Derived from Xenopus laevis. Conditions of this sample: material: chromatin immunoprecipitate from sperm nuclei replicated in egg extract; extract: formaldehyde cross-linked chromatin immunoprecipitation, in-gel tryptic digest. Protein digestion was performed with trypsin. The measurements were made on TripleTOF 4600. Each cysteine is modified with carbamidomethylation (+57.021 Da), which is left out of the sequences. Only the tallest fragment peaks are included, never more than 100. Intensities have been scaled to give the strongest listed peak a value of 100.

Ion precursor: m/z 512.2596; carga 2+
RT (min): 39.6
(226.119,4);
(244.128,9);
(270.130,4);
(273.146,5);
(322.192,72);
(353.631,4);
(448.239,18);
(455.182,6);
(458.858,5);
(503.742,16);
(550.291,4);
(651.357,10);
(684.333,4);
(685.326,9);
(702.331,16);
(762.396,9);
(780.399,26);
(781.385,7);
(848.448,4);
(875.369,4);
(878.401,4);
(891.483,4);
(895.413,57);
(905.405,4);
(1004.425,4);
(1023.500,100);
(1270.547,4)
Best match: KDETIDFR (99%)
Elemental formula: C44H70N12O16; Calculated mass: 1022.5033 Da; Error: +1.3 ppm; Intensity explained: 54%; Backbone bonds with an ion: 5 of 7; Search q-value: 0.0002; Source protein: NADH-cytochrome b5 reductase (cyb5r3.L, Q7ZX29); Location: 136-143; Protein's organism: Xenopus laevis; Residues whose order the peaks leave open: I5-D6, F7-R8
Annotation:
322.192: y2
550.291: y4
651.357: y5
780.399: y6
895.413: y7
244.128: b2
702.331: b6
878.401: y7-NH3
226.119: b2-H2O
684.333: b6-H2O
503.742: precursor-NH3 2+